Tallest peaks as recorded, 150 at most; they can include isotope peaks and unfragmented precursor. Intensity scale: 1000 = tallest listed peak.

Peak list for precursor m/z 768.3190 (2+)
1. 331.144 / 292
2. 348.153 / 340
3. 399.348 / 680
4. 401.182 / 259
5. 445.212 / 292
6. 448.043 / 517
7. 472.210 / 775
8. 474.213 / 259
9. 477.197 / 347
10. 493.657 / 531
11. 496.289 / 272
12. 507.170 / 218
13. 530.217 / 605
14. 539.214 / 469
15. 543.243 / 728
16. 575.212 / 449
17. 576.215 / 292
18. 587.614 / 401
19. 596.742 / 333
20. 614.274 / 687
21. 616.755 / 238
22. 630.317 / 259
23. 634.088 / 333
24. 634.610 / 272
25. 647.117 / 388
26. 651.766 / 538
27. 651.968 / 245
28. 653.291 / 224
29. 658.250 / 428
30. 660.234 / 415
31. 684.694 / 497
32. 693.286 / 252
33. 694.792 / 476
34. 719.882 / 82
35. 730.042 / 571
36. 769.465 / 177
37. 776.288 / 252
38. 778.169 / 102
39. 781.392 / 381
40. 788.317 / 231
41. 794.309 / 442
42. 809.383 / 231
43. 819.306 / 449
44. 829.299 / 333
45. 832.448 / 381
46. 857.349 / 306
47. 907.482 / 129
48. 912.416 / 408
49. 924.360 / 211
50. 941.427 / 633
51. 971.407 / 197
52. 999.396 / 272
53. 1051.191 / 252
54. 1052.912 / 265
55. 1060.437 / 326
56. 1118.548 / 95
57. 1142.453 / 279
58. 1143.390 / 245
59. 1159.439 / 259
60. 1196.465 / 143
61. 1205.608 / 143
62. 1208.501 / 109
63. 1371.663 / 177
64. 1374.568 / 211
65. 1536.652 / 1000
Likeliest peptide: AAEAEAAQDMAEGGAGS
Reliability: probable
PTMs: none | Error: +1.9 ppm | Intensity explained: 20% | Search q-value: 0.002 | From protein: Large ribosomal subunit protein bL9 (rplI, B8GVN4) | Residues: 170-186 | Precursor neutral mass: 1534.623 Da | Specificity: one end was not made by the enzyme
Matched peaks: 472.210 is b5, 543.243 is b6, 614.274 is b7, 530.217 is y7-H2O, 794.309 is y9, 477.197 is y6, 348.153 is y5, 857.349 is b9, 776.288 is y9-H2O

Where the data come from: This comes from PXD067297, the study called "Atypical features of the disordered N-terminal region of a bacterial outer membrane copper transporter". Taxonomy: Caulobacter vibrioides NA1000. The protein sample was treated with trypsin for digestion. Instrument = timsTOF Pro.